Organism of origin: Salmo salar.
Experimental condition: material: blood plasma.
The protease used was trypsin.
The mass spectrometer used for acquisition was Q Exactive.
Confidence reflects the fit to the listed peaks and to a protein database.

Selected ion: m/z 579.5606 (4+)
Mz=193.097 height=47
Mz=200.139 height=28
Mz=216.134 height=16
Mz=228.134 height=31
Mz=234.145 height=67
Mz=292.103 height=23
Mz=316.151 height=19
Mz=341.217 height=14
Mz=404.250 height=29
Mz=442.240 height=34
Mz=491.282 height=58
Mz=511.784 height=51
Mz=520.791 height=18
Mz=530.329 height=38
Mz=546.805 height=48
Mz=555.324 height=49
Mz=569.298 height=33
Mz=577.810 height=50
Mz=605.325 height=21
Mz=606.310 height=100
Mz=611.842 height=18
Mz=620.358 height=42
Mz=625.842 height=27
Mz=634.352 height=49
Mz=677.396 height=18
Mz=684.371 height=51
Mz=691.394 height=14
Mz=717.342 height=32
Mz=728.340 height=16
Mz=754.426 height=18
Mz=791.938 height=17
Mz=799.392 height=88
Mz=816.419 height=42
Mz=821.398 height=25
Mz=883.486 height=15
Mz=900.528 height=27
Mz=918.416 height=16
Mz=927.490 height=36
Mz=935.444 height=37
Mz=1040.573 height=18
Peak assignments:
- y2 +SK, 234.145
- y4 +GI, 404.250
- y5 +S, 491.282
- y6 +N(+0.98), 606.310
- y8 +SQ, 821.398
- y9 +N, 935.444
- b4, 442.240
- b5 +L, 555.324
- b6 +E, 684.371
- b7 +D, 799.392
- b8 +K, 927.490
- b9 +I, 1040.573
- b9 2+, 520.791
- b10 2+ +N, 577.810
- b11 2+ +L, 634.352
- y2-H2O, 216.134
- y7-NH3, 717.342
- y9-NH3, 918.416
- b9-H2O 2+, 511.784
- b10-NH3 2+, 569.298
- b11-NH3 2+, 625.842
- internal IN-CO, 200.139
- internal IN, 228.134
- internal INL, 341.217
Match: VRGELEDKINLLNSQN(+0.98)SGISK, 95%; or VRGELEDKINLLNSQ(+0.98)NSGISK, 5%
Formula: C97H167N29O36 | Matched intensity: 69% | Source protein: Leucine-rich repeat-containing protein DDB_G0290503 isoform X1 (LOC106569441, A0ABM3CUI0) | Neutral mass: 2314.213 Da